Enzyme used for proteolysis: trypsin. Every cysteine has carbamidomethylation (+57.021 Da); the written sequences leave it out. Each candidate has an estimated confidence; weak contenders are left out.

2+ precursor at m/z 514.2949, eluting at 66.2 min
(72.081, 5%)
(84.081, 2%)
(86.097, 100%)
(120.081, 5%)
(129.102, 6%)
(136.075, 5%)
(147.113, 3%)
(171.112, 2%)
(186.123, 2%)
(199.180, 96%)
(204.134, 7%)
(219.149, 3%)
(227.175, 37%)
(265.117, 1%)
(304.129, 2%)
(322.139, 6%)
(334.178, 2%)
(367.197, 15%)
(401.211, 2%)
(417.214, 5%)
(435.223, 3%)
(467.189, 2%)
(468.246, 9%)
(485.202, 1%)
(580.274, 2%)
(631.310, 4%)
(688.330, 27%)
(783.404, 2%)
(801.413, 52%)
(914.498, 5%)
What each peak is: y1 +K (147.113), y2 +G (204.134), y3 +Y (367.197), y4 +T (468.246), y5 +Y (631.310), y6 +G (688.330), y7 +I (801.413), y7++ (401.211), y8 +I (914.498), b2 +II (227.175), y1-H2O (129.102), y2-H2O (186.123), y7-H2O (783.404), a2 (199.180), int. IG (171.112), int. YT (265.117), int. GYT-H2O (304.129), int. GYT (322.139), int. IGY (334.178), int. IGYT (435.223), int. GYTY (485.202), immonium K-NH3 (84.081), immonium L/I (86.097), immonium Y (136.075)
Possible peptides: {"IIIGYTYGK": "99%"}
Modified residues: none
Monoisotopic mass: 1026.5750 Da
Precursor mass error: +0.3 ppm
Bond coverage: 8 of 8
Measured neutral mass: 1026.575 Da
Order not fixed by the main ion series: none